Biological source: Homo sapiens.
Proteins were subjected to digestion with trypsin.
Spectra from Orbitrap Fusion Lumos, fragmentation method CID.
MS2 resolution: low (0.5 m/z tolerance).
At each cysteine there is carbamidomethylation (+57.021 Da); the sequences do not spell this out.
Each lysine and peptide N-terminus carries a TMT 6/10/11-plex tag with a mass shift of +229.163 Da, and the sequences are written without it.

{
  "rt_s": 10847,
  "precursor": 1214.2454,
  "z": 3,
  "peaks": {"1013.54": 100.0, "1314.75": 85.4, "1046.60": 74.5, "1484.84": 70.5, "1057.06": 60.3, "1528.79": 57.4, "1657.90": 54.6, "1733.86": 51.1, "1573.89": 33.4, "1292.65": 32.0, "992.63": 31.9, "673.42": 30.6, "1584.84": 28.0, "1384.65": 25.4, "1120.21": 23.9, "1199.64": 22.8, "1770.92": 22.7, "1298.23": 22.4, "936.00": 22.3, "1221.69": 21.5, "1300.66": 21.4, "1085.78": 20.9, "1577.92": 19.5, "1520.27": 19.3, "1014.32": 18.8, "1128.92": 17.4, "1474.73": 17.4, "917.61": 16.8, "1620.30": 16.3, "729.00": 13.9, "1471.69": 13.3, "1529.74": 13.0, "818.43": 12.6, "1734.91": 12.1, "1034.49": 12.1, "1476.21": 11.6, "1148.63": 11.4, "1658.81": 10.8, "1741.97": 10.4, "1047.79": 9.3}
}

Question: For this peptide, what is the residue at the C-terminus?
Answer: Arginine, R.

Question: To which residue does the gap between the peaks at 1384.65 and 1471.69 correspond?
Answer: The interval measures 87.04 and matches serine (S), residue mass 87.03.

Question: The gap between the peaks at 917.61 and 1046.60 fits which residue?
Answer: They sit 128.99 apart, and that matches glutamate (E) (residue mass 129.04).

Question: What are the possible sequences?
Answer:
#1 PCPAYVEPMTVVCHLEGSGQWPQDAEAVQR (prob. 0.99)

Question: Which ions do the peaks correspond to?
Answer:
673.42	y6
818.43	b5
917.61	b6
936.00	b14++
992.63	b15++
1013.54	y9
1034.49	y18++
1046.60	b7
1047.79	b7 isotope
1057.06	b16++
1085.78	b17++
1120.21	b18-H2O++
1128.92	b18++
1148.63	b19-H2O++
1199.64	y10
1221.69	b20++
1298.23	y23++
1314.75	b21++
1384.65	y12
1471.69	y13
1474.73	b11
1484.84	b24++
1520.27	b25++ or y27-H2O++
1528.79	y14
1529.74	y14 isotope
1573.89	b12
1577.92	y28++
1584.84	b26++
1620.30	b27++
1657.90	y29++ or y15
1733.86	b13 or b29++
1770.92	y16

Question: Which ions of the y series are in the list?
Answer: y6, y9, y10, y12, y13, y14, y16, y18, y23 and y28.